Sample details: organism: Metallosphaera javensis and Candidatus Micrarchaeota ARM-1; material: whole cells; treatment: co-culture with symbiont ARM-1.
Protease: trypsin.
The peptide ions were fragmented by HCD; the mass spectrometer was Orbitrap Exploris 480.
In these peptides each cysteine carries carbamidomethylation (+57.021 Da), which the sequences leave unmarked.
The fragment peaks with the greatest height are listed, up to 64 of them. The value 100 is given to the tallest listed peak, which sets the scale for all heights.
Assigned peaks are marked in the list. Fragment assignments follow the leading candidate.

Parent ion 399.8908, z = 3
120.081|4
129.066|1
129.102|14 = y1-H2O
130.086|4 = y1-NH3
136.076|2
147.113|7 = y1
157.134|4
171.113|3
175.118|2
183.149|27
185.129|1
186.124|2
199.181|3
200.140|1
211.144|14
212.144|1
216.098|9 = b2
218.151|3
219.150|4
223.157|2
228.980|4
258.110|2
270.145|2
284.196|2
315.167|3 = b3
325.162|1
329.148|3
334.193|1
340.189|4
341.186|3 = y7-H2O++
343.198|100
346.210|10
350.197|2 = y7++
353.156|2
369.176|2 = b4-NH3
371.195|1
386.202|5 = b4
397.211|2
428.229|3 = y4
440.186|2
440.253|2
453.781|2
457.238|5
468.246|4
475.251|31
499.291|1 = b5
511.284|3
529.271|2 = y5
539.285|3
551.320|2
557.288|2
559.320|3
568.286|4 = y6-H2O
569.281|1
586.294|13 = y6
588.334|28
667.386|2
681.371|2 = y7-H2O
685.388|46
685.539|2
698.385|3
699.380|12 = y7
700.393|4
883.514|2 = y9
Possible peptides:
1. TNVAIIGTGHSK	secure, 99%
Molecular formula: C51H88N16O17
Precursor error: -0.6 ppm
Bond coverage: 8 of 11
Precursor neutral mass: 1196.651 Da
Order not fixed by the main ion series: T1-N2, G9-S11